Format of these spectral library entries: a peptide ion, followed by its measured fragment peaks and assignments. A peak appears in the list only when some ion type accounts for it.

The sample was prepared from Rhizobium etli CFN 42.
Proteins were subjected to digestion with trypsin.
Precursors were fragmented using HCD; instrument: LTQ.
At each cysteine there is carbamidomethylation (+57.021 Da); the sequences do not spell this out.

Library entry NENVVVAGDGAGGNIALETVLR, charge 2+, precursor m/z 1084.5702
175.12 45 <y1>; 244.09 56 <b2>; 299.17 5 <int NIA>; 313.19 11 <int NVV>; 343.16 10 <int ENV>
358.14 50 <b3>; 429.21 13 <a4>; 440.18 15 <b4-NH3>; 457.21 67 <b4>; 488.32 18 <y4>
539.25 14 <b5-NH3>; 556.27 31 <b5>; 638.32 6 <b6-NH3>; 730.45 11 <y6>; 801.49 17 <y7>
914.56 7 <y8>; 1076.06 37 <p-NH3^2>; 1142.66 35 <y11>; 1213.70 10 <y12>; 1270.72 73 <y13>
1385.74 20 <y14>; 1442.76 100 <y15>; 1513.81 92 <y16>; 1612.88 71 <y17>; 1711.94 30 <y18>
Posterior probability: 99%

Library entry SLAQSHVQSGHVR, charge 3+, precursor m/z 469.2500
110.07 7 <H immonium>; 112.09 3 <R-NH3 immonium>; 157.11 2 <y1-H2O>; 173.13 100 <a2>; 175.12 11 <y1>
197.10 2 <int SH-CO>; 200.10 5 <int AQ>; 201.12 18 <b2>; 209.14 2 <int HV-CO>; 225.10 7 <int SH>
237.14 2 <int HV>; 272.16 2 <b3>; 274.19 2 <y2>; 324.17 3 <int SHV>; 353.16 1 <int QSH>
411.25 2 <y3>; 417.22 6 <b8-H2O^2>; 424.20 6 <int AQSH>; 452.23 2 <int QSHV>; 460.25 15 <y8^2>
494.76 2 <y9-H2O^2>; 503.76 22 <y9^2>; 555.30 14 <y5>; 558.79 9 <y10-H2O^2>; 559.28 12 <y10-NH3^2>
567.79 6 <y10^2>; 594.31 4 <y11-H2O^2>; 594.80 6 <y11-NH3^2>; 603.31 67 <y11^2>; 659.85 2 <y12^2>
665.35 2 <y6-H2O>; 666.34 3 <y6-NH3>; 683.36 29 <y6>; 782.43 22 <y7>; 919.49 7 <y8>
1006.52 16 <y9>
Posterior probability: 99%

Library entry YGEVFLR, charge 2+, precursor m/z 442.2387
120.08 7 <F immonium>; 136.08 100 <Y immonium>; 158.09 3 <y1-NH3>; 175.12 24 <y1>; 187.07 4 <int GE>
193.10 10 <a2>; 201.12 3 <int EV-CO>; 221.09 22 <b2>; 229.12 2 <int EV>; 233.17 1 <int FL-CO>
261.16 2 <int FL>; 271.18 4 <y2-NH3>; 286.14 4 <int GEV>; 288.20 7 <y2>; 322.14 2 <a3>
350.14 11 <b3>; 418.25 3 <y3-NH3>; 433.21 3 <int GEVF>; 435.27 26 <y3>; 517.31 2 <y4-NH3>
534.34 33 <y4>; 645.37 4 <y5-H2O>; 663.39 26 <y5>; 702.40 5 <y6-H2O>; 720.41 82 <y6>
Posterior probability: 99%

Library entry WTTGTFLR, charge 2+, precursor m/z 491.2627
120.08 35 <F immonium>; 158.09 6 <y1-NH3>; 159.09 70 <W immonium>; 175.12 50 <y1>; 260.14 12 <a2>
270.13 5 <b2-H2O>; 288.14 11 <b2>; 288.20 14 <y2>; 338.69 6 <y6-H2O^2>; 435.27 11 <y3>
482.75 11 <p-NH3^2>; 536.32 9 <y4>; 575.33 6 <y5-H2O>; 593.34 39 <y5>; 676.38 5 <y6-H2O>
694.39 100 <y6>; 777.43 6 <y7-H2O>; 795.44 61 <y7>
Posterior probability: 99%